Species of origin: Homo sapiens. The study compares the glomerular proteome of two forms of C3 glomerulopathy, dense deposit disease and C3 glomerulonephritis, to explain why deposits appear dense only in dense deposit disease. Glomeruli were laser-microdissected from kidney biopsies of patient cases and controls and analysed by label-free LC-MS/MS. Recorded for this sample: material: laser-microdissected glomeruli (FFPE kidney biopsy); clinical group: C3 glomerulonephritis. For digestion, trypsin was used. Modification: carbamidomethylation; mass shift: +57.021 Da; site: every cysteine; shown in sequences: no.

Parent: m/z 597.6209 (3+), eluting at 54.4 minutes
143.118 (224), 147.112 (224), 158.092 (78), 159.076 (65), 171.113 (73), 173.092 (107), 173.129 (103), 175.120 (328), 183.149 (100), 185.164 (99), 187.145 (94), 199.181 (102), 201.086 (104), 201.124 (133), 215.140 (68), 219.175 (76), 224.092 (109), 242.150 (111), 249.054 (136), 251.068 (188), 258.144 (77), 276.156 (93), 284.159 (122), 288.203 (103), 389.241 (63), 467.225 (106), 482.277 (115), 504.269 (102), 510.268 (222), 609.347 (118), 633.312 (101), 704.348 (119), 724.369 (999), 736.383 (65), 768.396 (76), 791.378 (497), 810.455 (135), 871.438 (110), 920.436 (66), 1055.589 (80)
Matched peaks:
m/z 147.112: y1+
m/z 276.156: y2+
m/z 389.241: y3+
m/z 504.269: y4+
m/z 633.312: y5+
m/z 704.348: y6+
m/z 791.378: y7+
m/z 510.268: b4+
m/z 609.347: b5+
m/z 724.369: b6+
m/z 871.438: b7+
m/z 258.144: y2-H2O+
m/z 482.277: a4+
m/z 159.076: internal SA
m/z 173.092: internal AE-CO
m/z 201.086: internal AE
Peptide call: K[+14.0157]FGYVDFESAEDLEK - 0.90
Modifications: methylation on K1
Molecular formula: C82H119N17O28
Calculated monoisotopic mass: 1789.8410 Da
Cleavages seen: 11 of 14
Protein: Nucleolin (NCL, P19338)
Organism: Homo sapiens
Order not fixed by the main ion series: K1-Y4